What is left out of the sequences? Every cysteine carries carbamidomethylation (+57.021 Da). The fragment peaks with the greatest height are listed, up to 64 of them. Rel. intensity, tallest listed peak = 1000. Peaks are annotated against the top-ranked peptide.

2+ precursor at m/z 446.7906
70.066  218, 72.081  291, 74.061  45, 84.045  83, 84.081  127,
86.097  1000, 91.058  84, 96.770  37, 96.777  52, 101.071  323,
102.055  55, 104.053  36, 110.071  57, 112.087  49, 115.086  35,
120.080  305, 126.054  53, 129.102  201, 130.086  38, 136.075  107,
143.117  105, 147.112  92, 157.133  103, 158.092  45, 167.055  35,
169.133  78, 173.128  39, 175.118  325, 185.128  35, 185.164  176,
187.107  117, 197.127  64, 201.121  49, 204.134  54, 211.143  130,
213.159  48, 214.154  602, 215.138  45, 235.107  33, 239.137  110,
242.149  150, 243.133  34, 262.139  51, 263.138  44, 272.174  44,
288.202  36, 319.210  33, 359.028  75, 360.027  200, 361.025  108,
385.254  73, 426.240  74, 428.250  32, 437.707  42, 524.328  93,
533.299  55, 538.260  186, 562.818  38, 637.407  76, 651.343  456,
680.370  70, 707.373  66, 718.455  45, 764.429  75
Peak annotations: 70.066 -> immonium P; 72.081 -> immonium V; 86.097 -> immonium L/I; 112.087 -> immonium R-17; 158.092 -> y1-17; 175.118 -> y1; 211.143 -> a2; 239.137 -> b2; 272.174 -> y2; 319.210 -> y5-17^2+; 385.254 -> y3; 524.328 -> y4-17; 637.407 -> y5-17; 718.455 -> b6
Putative IDs:
  [Acetyl]-PVIRLPR (prob. 98%)
Mods: acetylation on the N-terminus
Chemical formula: C41H73N13O9
Theoretical neutral mass: 891.5654 Da
Precursor mass error: +1.4 ppm
Backbone bonds with an ion: 4 of 6
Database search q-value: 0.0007
Neutral mass: 891.567 Da
Order not shown by the fragments: P1-V2, I3-R4

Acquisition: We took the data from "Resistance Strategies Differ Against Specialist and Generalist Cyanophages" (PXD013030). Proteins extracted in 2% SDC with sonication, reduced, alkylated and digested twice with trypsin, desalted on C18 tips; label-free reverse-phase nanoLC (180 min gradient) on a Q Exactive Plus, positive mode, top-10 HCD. Experimental condition: organism: Synechococcus; treatment: cyanophage infection. Enzyme used for proteolysis: trypsin. Ion dissociation was performed by HCD.